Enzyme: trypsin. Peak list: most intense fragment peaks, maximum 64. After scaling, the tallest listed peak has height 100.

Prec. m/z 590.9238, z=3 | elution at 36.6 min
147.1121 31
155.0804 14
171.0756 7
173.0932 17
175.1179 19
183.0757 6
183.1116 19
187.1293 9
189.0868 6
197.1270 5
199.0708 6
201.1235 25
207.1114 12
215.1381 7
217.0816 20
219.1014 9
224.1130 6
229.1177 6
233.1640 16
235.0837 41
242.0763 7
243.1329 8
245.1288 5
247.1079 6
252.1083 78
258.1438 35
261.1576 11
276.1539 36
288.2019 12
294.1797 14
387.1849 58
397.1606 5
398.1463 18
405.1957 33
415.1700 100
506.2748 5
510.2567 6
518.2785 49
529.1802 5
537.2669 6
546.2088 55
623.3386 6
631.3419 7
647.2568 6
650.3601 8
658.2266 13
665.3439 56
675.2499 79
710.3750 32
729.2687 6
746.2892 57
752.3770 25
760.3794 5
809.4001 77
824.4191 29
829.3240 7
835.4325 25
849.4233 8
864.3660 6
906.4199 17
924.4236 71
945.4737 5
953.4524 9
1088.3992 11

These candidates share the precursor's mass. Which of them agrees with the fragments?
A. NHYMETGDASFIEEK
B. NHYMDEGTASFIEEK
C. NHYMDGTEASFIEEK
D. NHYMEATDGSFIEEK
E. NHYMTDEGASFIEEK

Answer: D

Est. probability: 99%
Labelled peaks: 147.1121 (y1), 189.0868 (internal TD-CO), 199.0708 (internal TD-H2O), 215.1381 (internal IE-CO), 217.0816 (internal TD), 224.1130 (a2), 233.1640 (internal FI-CO), 235.0837 (b2-NH3), 243.1329 (internal IE), 252.1083 (b2), 258.1438 (y2-H2O), 261.1576 (internal FI), 276.1539 (y2), 387.1849 (y3-H2O), 397.1606 (b3-H2O), 398.1463 (b3-NH3), 405.1957 (y3), 415.1700 (b3), 518.2785 (y4), 529.1802 (b4-NH3), 546.2088 (b4), 647.2568 (a5), 658.2266 (b5-NH3), 665.3439 (y5), 675.2499 (b5), 729.2687 (b6-NH3), 746.2892 (b6), 752.3770 (y6), 809.4001 (y7), 829.3240 (b7-H2O), 906.4199 (y8-H2O), 924.4236 (y8), 1088.3992 (b10-H2O)